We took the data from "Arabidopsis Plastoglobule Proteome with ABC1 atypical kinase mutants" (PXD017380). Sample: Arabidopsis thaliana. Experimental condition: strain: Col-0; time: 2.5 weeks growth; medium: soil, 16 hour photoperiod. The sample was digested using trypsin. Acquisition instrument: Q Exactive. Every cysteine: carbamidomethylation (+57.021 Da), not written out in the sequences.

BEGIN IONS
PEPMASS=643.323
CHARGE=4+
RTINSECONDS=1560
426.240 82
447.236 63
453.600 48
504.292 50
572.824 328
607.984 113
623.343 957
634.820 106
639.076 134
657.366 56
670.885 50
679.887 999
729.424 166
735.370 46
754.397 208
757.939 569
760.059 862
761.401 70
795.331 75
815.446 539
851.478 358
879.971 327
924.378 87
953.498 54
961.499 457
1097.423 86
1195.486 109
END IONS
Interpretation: EYGGDKYENGVITHRPPPIQSGR
ID confidence: 0.90
Formula: C112H172N34O36
Monoisotopic mass: 2569.2673 Da
Share of listed intensity explained: 71%
Bonds covered: 10 of 22
Precursor neutral mass: 2569.263 Da
Stretches of unproven order: E1-Y2, G3-N9, P18-I19, Q20-R23
Fragment annotation: 447.236 y4, 657.366 y6, 851.478 y8, 426.240 y8^2, 504.292 y9^2, 572.824 y10^2, 623.343 y11^2, 679.887 y12^2, 453.600 y12^3, 729.424 y13^2, 757.939 y14^2, 760.059 y21^3, 670.885 y12-H2O^2, 795.331 b7-H2O, 924.378 b8-H2O, 1195.486 b11-NH3, 639.076 precursor-NH3^4